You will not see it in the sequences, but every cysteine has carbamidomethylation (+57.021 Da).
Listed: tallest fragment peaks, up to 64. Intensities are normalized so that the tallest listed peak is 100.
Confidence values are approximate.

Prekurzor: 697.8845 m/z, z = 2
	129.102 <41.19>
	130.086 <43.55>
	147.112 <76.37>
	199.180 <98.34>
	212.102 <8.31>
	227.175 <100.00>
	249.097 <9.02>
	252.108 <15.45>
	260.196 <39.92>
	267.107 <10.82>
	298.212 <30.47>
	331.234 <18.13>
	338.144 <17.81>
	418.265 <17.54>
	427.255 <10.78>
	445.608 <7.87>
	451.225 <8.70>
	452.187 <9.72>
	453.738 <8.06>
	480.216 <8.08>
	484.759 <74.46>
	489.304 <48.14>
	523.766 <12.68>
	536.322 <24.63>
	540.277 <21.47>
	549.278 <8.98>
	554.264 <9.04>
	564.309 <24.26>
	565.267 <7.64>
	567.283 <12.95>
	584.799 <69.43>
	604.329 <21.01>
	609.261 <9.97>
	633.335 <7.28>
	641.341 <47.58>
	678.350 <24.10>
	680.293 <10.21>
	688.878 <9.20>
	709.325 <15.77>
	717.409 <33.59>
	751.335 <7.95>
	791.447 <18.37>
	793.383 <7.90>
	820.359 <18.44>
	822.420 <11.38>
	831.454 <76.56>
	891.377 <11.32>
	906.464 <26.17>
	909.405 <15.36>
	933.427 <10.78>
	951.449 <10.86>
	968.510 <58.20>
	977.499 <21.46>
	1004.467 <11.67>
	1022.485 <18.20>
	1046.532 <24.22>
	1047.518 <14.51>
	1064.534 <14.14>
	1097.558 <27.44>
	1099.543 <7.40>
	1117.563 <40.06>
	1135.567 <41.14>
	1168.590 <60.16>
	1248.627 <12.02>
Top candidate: not identified

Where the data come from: The enzyme used for digestion was trypsin. Which instrument and fragmentation? Q Exactive and HCD.